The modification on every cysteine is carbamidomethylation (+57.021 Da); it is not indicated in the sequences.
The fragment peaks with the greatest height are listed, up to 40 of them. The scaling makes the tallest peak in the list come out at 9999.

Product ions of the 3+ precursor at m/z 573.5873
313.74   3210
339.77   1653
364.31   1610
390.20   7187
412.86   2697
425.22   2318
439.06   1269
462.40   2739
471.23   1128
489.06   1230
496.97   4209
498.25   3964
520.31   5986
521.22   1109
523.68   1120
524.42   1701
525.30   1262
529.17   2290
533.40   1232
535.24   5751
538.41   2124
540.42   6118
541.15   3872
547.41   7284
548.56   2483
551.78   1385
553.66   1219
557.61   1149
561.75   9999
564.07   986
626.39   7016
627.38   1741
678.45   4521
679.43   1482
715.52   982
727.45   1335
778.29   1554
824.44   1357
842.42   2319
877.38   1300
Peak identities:
y5^2+: 313.74
y6^2+: 364.31
b8^2+: 439.06
y8^2+: 471.23
b9^2+: 496.97
b10-H3PO4^2+: 498.25
y4 or y9^2+: 529.17
precursor-H3PO4^3+: 541.15
b10^2+: 547.41
y5: 626.39
y5 isotope: 627.38
b13-H2O^2+: 715.52
y6: 727.45
b7: 778.29
y7: 842.42
b8: 877.38
Likeliest peptide: GGQRS[Phospho]PDVDTPEQPR (very likely, 90%)
Modifications: phosphorylation on S5
Molecular formula: C66H108N23O29P
Calculated monoisotopic mass: 1717.7421 Da
Share of listed intensity explained: 40%
Bond coverage: 4 of 14
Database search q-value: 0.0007

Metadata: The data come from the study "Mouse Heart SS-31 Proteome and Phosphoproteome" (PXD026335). The biological source of the sample is Mus musculus. Sample details: material: heart; extract: phosphopeptide enrichment (Fe-IMAC); method: LTQ Orbitrap Velos, CID ion trap MS/MS. Cleaved with trypsin. Ions fragmented via CID. Fragment tolerance: 0.5 m/z.